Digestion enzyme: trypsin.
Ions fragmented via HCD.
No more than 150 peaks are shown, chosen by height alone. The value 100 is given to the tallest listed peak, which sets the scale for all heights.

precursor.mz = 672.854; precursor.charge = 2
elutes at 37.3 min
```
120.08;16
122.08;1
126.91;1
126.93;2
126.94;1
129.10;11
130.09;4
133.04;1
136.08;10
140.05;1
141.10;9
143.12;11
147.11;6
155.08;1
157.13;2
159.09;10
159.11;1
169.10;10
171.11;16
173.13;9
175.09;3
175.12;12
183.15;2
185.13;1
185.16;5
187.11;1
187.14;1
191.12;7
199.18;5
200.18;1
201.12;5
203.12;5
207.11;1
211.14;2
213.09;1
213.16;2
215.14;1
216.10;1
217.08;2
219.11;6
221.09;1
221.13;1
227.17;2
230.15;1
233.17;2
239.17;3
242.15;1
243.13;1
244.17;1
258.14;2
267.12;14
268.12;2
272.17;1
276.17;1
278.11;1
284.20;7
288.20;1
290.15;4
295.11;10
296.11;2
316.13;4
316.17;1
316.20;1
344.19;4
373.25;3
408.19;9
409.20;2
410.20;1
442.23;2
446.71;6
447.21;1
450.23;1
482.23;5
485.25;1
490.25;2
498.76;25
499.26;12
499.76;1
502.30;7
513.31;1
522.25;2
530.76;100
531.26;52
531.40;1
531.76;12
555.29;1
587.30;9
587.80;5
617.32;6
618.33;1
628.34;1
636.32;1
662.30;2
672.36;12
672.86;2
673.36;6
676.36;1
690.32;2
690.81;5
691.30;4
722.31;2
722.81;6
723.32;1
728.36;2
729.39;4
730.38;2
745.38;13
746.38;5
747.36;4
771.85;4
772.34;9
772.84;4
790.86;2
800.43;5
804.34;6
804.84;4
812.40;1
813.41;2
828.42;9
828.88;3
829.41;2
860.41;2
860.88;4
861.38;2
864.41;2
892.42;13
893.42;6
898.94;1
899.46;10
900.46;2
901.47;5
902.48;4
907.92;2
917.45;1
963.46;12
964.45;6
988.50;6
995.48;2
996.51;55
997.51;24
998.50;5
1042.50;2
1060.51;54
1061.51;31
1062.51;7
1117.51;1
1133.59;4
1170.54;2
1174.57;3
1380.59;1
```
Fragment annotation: 175.12 y1+, 272.17 y2+, 513.31 y4+, 628.34 y5+, 729.39 y6+, 800.43 y7+, 901.47 y8+, 988.50 y9+, 1174.57 y10+, 171.11 b2+, 442.23 y8-H2O++, 143.12 a2+, 159.09 imm(W), 902.48 y8+ iso1
Candidate peptides: {"VAWSTATDQLPR": "highly likely"}
Modified residues: none | Molecular formula: C59H93N17O19 | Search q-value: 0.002 | Neutral mass: 1343.693 Da | Order taken from the database: V1-A2, Q9-L10